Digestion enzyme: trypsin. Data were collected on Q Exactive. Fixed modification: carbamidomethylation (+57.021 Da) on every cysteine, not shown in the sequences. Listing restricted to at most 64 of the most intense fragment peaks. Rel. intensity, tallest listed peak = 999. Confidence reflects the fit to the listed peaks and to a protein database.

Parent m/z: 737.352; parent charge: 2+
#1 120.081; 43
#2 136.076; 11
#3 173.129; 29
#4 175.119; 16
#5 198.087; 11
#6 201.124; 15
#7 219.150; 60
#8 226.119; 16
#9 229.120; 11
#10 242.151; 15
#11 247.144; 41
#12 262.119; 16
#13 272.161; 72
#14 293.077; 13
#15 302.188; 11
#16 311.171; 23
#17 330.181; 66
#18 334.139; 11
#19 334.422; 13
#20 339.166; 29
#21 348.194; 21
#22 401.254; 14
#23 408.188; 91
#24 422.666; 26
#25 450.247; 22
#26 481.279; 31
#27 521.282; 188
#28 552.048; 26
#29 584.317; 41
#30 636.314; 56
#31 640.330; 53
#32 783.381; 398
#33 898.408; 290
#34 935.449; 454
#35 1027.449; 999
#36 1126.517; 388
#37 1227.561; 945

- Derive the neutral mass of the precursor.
  (m/z − 1.00728) × 2 = 1472.689 Da.

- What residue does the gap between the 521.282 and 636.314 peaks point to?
  The match is aspartate (D): gap 115.032, residue mass 115.027.

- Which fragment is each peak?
  120.081 → Imm-F
173.129 → int. TV-CO
175.119 → y1
201.124 → int. TV
219.150 → a2
229.120 → int. VE
247.144 → b2
330.181 → b3-H2O
334.139 → int. FDA
348.194 → b3
450.247 → y3
521.282 → y4
636.314 → y5
783.381 → y6
898.408 → y7
1027.449 → y8
1126.517 → y9
1227.561 → y10

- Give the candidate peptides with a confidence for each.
  #1 VFTVEDFDAFQR, very strong, 99%

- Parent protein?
  Collagen alpha-1(XII) chain (COL12A1, Q99715), residues 596 to 607.